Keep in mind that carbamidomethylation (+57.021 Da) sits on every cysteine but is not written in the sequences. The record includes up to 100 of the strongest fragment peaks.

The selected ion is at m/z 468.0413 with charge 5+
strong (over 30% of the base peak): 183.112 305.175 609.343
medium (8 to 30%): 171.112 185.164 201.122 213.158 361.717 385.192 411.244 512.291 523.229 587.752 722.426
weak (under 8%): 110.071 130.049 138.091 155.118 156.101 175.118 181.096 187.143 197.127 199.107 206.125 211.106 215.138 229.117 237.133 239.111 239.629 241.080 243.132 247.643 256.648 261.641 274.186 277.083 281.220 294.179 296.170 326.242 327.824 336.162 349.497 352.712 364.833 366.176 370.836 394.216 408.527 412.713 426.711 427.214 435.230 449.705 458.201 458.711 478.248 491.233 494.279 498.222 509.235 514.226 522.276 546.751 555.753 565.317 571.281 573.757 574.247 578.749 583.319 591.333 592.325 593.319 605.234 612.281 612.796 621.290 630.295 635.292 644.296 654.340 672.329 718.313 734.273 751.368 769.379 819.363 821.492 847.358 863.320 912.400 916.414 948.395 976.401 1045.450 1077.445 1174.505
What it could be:
1. EVPTLDRADM[+15.9949]EELVIPTHVR (prob. 0.90)
Calculated mass: 2335.1842 Da; Share of listed intensity explained: 62%; Protein match: Left-right determination factor 1 (LEFTY1, O75610); Residues: 39-58; Species: Homo sapiens; Observed mass: 2335.170 Da
Fragment ions:
* 609.343 = y5
* 305.175 = y5^2
* 185.164 = int LV-CO
* 213.158 = int LV
* 201.122 = a2
* 512.291 = y4
* 722.426 = y6
* 411.244 = y3
* 361.717 = y6^2
* 171.112 = int PT-CO
* 199.107 = int PT
* 591.333 = y5-H2O
* 175.118 = y1
* 211.106 = b2-H2O
* 274.186 = y2
* 427.214 = b4
* 229.117 = b2
* 110.071 = immonium H
* 206.125 = y3^2
* 435.230 = int PTHV
* 256.648 = y4^2
* 181.096 = int PT-H2O
* 821.492 = y7
* 187.143 = int TL-CO
* 296.170 = y5-H2O^2
* 215.138 = int TL
* 243.132 = int EL
* 326.242 = int LVI
* 394.216 = y3-NH3
* 494.279 = y4-H2O
* 239.111 = int TH
* 336.162 = int PTH
* 583.319 = int PTLDR
* 247.643 = y4-H2O^2
* 352.712 = y6-H2O^2
* 197.127 = int VP
* 277.083 = int M[+15.9949]E
* 237.133 = int HV

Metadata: The sample was sourced from Homo sapiens. Protease: trypsin. Fragmentation = HCD.